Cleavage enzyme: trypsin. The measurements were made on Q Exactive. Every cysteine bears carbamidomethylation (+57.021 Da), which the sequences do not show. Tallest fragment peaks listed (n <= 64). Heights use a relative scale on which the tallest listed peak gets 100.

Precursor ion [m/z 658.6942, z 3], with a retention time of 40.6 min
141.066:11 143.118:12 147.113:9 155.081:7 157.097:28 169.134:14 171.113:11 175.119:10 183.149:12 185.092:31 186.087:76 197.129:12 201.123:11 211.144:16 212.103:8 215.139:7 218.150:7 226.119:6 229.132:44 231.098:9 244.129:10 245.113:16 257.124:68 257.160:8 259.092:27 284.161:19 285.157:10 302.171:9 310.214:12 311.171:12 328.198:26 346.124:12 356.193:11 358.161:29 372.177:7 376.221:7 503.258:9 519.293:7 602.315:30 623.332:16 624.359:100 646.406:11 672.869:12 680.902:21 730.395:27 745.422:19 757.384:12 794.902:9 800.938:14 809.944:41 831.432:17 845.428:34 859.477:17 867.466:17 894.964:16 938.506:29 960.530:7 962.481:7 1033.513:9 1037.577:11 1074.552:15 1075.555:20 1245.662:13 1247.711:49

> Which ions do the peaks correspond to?
y1 at 147.113, y2 at 218.150, y4 at 376.221, y6 at 602.315, y8 at 867.466, y9 at 938.506, y10 at 1037.577, y10 2+ at 519.293, y12 at 1247.711, y12 2+ at 624.359, y13 2+ at 680.902, y14 2+ at 745.422, y15 2+ at 809.944, y16 2+ at 859.477, b3 at 186.087, b4 at 257.124, b5 at 356.193, y2-NH3 at 201.123, y5-H2O 2+ at 244.129, y15-H2O 2+ at 800.938, a5 at 328.198, internal AV-CO at 143.118, internal AV at 171.113, internal IP-CO at 183.149, internal IP at 211.144, internal EE-CO at 231.098, internal EE at 259.092, internal GGAV at 285.157, internal PLV at 310.214, internal VEE at 358.161, internal EEI at 372.177, internal PLVAHK at 646.406

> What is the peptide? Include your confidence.
  AGGAVEEIPLVAHKPESAAK, 99%
Another precursor seems to contribute: SPVTEDVGLDKTNIQAER (3+), giving y1 at 175.119, b2 at 185.092, b3 at 284.161, y4 at 503.258, y7 at 831.432, y9 at 1074.552